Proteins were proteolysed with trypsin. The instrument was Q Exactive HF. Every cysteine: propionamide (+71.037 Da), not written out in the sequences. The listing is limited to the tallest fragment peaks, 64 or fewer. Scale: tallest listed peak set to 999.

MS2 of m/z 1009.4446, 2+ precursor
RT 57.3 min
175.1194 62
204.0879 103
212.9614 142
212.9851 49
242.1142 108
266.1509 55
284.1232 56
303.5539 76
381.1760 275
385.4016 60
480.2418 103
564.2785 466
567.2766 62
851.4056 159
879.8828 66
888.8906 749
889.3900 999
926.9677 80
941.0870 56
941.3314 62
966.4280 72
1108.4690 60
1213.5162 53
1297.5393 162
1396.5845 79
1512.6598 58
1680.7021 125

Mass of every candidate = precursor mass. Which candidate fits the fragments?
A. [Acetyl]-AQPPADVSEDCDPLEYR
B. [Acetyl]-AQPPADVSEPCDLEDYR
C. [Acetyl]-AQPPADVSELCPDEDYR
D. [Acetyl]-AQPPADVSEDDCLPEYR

Answer: D
Matched b and y ions: 7 for A, 6 for B, 6 for C and 9 for D.

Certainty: near certain
Peak labels: y1 = 175.1194, b2 = 242.1142, int. PPA = 266.1509, int. PAD = 284.1232, int. PPAD = 381.1760, int. PPADV = 480.2418, y4 = 564.2785, int. PPADVS = 567.2766, y6 = 851.4056, y15-H2O(2+) = 879.8828, y15(2+) = 888.8906, y15(2+) iso1 = 889.3900, y7 = 966.4280, y10 = 1297.5393, y11 = 1396.5845, b15 = 1680.7021